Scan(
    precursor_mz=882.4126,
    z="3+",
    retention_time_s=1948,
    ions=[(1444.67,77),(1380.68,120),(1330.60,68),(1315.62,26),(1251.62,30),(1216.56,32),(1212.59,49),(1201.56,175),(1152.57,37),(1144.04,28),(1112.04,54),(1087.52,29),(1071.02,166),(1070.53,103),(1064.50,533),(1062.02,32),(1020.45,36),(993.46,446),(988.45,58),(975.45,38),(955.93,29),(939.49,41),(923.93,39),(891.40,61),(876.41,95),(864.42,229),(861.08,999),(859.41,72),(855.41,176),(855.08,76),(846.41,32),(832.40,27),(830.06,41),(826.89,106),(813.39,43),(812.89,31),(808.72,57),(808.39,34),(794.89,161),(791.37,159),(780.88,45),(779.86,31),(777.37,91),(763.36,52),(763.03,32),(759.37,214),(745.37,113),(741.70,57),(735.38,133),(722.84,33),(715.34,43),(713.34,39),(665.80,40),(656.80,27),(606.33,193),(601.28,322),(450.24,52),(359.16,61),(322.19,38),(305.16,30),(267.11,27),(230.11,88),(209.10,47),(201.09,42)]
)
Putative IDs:
* SAAEM[+15.9949]PARKEEVEHAEEEGVQFR (high)
Precursor error: -1.0 ppm | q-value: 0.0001 | Precursor neutral mass: 2644.216 Da
Matched peaks: 322.19 y2, 450.24 y3, 606.33 y5, 735.38 y6, 864.42 y7, 993.46 y8, 1064.50 y9, 1201.56 y10, 601.28 y10++, 1330.60 y11, 665.80 y11++, 715.34 y12++, 779.86 y13++, 1070.53 y18++, 1144.04 y19++, 230.11 b3, 359.16 b4, 1087.52 b10, 1216.56 b11, 1315.62 b12, 1444.67 b13, 722.84 b13++, 791.37 b14++, 826.89 b15++, 891.40 b16++, 955.93 b17++, 1020.45 b18++, 305.16 y2-NH3, 846.41 y7-H2O, 975.45 y8-H2O, 656.80 y11-H2O++, 1062.02 y18-NH3++, 1112.04 y19-CH4SO++, 1152.57 b11-CH4SO, 1251.62 b12-CH4SO, 1380.68 b13-CH4SO, 861.08 p-CH4SO+++, 876.41 p-H2O+++, 201.09 internal AE, 209.10 internal HA, 267.11 internal EH, 1071.02 y18++ M+1

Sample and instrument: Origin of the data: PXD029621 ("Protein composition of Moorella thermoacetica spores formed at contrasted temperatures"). The material is from Moorella thermoacetica ATCC 39073. Sample conditions: strain: ATCC 39073; material: spores; treatment: sporulation at 55 °C; medium: meat liver agar; extract: total spore protein extract. The proteins were cleaved with trypsin. Run on Exactive Plus, fragmented with HCD.